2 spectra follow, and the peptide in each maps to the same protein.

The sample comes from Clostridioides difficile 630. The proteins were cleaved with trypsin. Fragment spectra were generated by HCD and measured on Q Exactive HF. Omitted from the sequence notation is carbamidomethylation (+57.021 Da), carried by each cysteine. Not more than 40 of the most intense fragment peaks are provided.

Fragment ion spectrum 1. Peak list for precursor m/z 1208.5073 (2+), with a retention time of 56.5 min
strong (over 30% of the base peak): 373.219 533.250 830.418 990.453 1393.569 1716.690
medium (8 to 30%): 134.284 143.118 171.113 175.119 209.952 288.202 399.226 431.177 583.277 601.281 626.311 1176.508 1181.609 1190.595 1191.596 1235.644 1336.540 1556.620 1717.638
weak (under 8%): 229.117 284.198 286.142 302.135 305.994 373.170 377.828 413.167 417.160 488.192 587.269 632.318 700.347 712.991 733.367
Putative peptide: AVIDSDVCYGCGECPTVCPTR (prob. 0.99)
Peak labels:
a2	143.118
b2	171.113
y1	175.119
int ID	229.117
b3	284.198
int SDV	302.135
y3	373.219
b4	399.226
int DSDV	417.160
int IDSD	431.177
y4	533.250
b6-18	583.277
b6	601.281
y5	632.318
b7	700.347
y6	733.367
y7	830.418
y8	990.453
y10	1176.508
y11	1336.540
y12	1393.569
y13	1556.620

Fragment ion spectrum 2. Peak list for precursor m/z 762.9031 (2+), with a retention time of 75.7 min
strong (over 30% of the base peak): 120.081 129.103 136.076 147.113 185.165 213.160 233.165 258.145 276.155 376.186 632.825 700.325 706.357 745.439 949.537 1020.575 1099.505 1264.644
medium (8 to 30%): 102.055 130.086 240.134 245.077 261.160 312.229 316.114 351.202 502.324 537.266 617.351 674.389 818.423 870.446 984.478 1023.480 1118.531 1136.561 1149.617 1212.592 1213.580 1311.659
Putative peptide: LFDEAGFKDLIEK (prob. 0.99)
Peak labels:
Imm-E	102.055
Imm-F	120.081
y1-18	129.103
y1-17	130.086
y1	147.113
a2	233.165
int DE	245.077
y2-18	258.145
b2	261.160
y2	276.155
int DEA	316.114
b3	376.186
y4	502.324
y5	617.351
y11^2	632.825
y12^2	706.357
y6	745.439
y8	949.537
y9	1020.575
b9	1023.480
b10	1136.561
y10	1149.617
y11	1264.644

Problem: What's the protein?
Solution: Ferredoxin (CD630_02950, Q18D37).

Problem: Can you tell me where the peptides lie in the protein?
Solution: LFDEAGFKDLIEK (27-39), AVIDSDVCYGCGECPTVCPTR (219-239).

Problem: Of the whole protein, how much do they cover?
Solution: Of 357 residues, they cover 34 (10%).